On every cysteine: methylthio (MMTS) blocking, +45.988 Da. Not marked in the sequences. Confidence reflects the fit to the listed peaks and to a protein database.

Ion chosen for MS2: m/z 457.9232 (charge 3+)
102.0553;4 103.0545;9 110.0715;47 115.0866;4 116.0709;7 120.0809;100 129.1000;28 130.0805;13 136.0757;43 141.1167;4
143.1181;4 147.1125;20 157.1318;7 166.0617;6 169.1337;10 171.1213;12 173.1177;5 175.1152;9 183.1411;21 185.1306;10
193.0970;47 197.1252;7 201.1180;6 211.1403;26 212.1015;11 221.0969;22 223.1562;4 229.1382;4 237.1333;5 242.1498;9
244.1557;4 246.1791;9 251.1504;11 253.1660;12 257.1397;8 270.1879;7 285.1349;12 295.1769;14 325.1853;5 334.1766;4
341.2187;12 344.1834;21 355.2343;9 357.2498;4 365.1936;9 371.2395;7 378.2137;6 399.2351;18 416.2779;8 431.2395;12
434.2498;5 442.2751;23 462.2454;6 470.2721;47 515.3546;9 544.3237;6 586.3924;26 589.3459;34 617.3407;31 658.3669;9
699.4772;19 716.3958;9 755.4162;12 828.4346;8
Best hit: LREAFPNLHFK [secure, 99%]
Precursor error: +1.4 ppm
Share of listed intensity explained: 44%
Backbone bonds with an ion: 7 of 10
Measured neutral mass: 1370.748 Da
Order not fixed by the main ion series: L1-E3, H9-F10
Fragment matches: 102.0553 is Imm-E | 110.0715 is Imm-H | 120.0809 is Imm-F | 147.1125 is y1 | 253.1660 is b2-NH3 | 325.1853 is internal PNL | 365.1936 is internal NLH | 371.2395 is a3 | 378.2137 is y6(2+) | 399.2351 is b3 | 431.2395 is y3 | 442.2751 is a4 | 462.2454 is internal PNLH | 470.2721 is b4 | 544.3237 is y4 | 589.3459 is a5 | 617.3407 is b5 | 658.3669 is y5 | 755.4162 is y6 | 828.4346 is b7

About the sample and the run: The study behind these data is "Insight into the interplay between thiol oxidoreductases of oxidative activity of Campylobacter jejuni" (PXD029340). Sample source (organism): Campylobacter jejuni subsp. jejuni 81116. The sample: strain: 81116; genome: CP000814; material: cells; extract: periplasmic proteins (osmotic shock, TCA precipitation); medium: BHI with 5% fetal bovine serum; time: 16-18 h; setting: microaerobic, 37 °C. Digested with trypsin. Measurements were performed with Q Exactive as the instrument.